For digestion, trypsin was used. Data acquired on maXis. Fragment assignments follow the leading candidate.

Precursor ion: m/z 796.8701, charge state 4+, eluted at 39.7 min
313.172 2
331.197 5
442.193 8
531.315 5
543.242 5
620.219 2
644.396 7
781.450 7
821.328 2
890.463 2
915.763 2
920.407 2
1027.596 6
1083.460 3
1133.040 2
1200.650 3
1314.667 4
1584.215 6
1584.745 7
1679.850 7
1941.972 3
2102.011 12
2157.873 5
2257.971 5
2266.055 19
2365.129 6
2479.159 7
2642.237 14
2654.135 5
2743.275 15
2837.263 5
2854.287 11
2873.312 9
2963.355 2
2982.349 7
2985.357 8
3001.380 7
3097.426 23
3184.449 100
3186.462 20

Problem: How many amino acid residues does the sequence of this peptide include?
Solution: Number of residues: 27.

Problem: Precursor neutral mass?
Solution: That works out to 3183.451 Da: (m/z − 1.00728) × 4.

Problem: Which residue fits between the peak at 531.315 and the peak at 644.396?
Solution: Observed difference: 113.081. Matching residue: leucine or isoleucine (L/I). Residue mass: 113.084.

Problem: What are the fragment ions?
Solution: 331.197: y(3)+; 442.193: b(4)+; 531.315: y(5)+; 543.242: b(5)+; 644.396: y(6)+; 781.450: y(7)+; 821.328: b(7)+; 920.407: b(8)+; 1027.596: y(9)+; 1083.460: b(9)+; 1133.040: y(19)++; 1314.667: y(12)+; 1679.850: y(15)+; 1941.972: y(17)+; 2102.011: y(18)+; 2157.873: b(18)+; 2479.159: y(21)+; 2642.237: y(22)+; 2654.135: b(22)+; 2743.275: y(23)+; 2837.263: b(24)-NH3+; 2854.287: b(24)+; 2982.349: y(25)-H2O+; 3097.426: y(26)+; 3184.449: precursor+

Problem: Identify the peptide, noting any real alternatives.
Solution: SPQETYDVYC[+57.0215]YVDHLDGDVFHLTVPSK
Match confidence: 99%

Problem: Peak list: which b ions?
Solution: b4, b5, b7, b8, b9, b18, b22 and b24.

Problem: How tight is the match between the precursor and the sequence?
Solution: Theoretical m/z 796.8697; mass error +0.6 ppm.